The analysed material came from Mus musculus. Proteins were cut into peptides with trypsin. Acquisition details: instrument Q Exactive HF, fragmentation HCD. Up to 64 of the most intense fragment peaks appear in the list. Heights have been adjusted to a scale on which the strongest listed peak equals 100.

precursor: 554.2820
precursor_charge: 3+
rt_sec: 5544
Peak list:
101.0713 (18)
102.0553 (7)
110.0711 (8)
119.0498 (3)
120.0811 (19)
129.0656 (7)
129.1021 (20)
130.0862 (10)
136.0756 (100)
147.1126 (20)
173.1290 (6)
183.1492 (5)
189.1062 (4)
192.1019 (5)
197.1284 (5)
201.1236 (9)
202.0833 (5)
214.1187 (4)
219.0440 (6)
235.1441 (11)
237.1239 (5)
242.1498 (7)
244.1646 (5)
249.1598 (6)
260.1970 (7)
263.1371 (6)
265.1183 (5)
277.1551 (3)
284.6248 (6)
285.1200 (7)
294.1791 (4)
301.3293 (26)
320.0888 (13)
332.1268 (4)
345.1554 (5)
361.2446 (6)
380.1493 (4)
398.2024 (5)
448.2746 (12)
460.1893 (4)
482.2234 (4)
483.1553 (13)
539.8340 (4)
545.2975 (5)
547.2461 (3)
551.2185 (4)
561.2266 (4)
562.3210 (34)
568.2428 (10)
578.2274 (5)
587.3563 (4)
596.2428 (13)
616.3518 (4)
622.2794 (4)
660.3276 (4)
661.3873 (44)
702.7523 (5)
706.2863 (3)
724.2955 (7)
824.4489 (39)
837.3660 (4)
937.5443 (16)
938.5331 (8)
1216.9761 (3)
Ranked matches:
1) YTDCLQLYVNSTLK (prob. 99%)
Mods: none
Elemental formula: C74H117N17O24S
Calculated mass: 1659.8178 Da
Precursor mass error: +3.8 ppm
Share of listed intensity explained: 71%
Backbone bonds with an ion: 12 of 13
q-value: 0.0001
Order not fixed by the main ion series: Y1-T2
Fragment ions: 101.07 immonium Q, 129.10 y1-H2O, 130.09 y1-NH3, 136.08 immonium Y, 147.11 y1, 202.08 int. NS, 214.12 int. VN, 219.04 int. DC, 235.14 int. YV-CO, 237.12 a2, 242.15 int. LQ, 249.16 int. LY-CO, 260.20 y2, 263.14 int. YV, 265.12 b2, 277.16 int. LY, 320.09 int. TDC, 332.13 int. DCL, 361.24 y3, 380.15 b3, 448.27 y4, 460.19 int. DCLQ, 483.16 b4, 545.30 y5-NH3, 562.32 y5, 568.24 a5, 578.23 b5-H2O, 596.24 b5, 661.39 y6, 706.29 b6-H2O, 724.30 b6, 824.45 y7, 937.54 y8